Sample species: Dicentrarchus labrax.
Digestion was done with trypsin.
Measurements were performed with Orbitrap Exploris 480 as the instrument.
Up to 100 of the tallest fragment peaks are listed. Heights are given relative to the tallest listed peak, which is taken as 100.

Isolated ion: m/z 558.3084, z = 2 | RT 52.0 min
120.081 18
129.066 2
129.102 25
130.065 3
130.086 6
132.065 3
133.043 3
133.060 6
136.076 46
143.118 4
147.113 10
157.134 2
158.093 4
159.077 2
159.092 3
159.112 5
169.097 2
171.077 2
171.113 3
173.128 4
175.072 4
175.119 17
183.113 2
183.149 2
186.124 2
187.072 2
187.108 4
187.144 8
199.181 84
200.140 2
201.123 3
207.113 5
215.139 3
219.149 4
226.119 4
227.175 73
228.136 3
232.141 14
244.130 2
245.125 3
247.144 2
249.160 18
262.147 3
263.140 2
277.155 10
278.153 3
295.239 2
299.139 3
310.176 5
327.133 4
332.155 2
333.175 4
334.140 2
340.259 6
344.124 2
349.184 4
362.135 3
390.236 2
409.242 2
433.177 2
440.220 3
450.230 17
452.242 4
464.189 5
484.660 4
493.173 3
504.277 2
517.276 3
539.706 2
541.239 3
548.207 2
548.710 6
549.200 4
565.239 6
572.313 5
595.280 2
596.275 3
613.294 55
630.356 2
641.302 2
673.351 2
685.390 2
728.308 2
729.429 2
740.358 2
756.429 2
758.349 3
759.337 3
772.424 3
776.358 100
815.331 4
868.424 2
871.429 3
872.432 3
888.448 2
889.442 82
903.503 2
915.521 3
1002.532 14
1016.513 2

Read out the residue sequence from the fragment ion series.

With m/z 558.3084 and charge 2+, the precursor has a neutral mass of 1114.602 Da.

y series (read from the C-terminus; start 19.018, water plus a proton):
y1 175.119: +156.101 = R
y3 349.184: +174.065 = maybe S + S
y4 450.230: +101.046 = T
y5 613.294: +163.064 = Y
y6 776.358: +163.064 = Y
y7 889.442: +113.084 = L/I
y8 1002.532: +113.090 = L/I
What is left from the last y ion to MH+: 113.08 = L/I

We read the b series from the N-terminus, starting from a proton (1.007):
b2 227.175: +226.168 = maybe L/I + L/I
b3 340.259: +113.084 = L/I

These steps get as far as LLLYYT(174.065 Da)R, leaving the gaps open. Each L may be isoleucine.

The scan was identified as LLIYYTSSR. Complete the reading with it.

The gap of 174.065 is SS, calculated 174.064.
Whole peptide: calculated 1114.602 Da, measured 1114.602.

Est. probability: 99%
Annotation:
| m/z | ion |
|---|---|
| 175.12 | y(1) |
| 349.18 | y(3) |
| 450.23 | y(4) |
| 613.29 | y(5) |
| 776.36 | y(6) |
| 889.44 | y(7) |
| 1002.53 | y(8) |
| 227.18 | b(2) |
| 340.26 | b(3) |
| 158.09 | y(1)-NH3 |
| 245.13 | y(2)-NH3 |
| 332.16 | y(3)-NH3 |
| 595.28 | y(5)-H2O |
| 758.35 | y(6)-H2O |
| 759.34 | y(6)-NH3 |
| 871.43 | y(7)-H2O |
| 199.18 | a(2) |
| 175.07 | internal SS |
| 249.16 | internal IY-CO |
| 277.16 | internal IY |
| 299.14 | internal YY-CO |
| 327.13 | internal YY |
| 390.24 | internal LIY |
| 440.22 | internal IYY |
| 136.08 | immonium Y |
| 872.43 | y(7)-H2O isotope |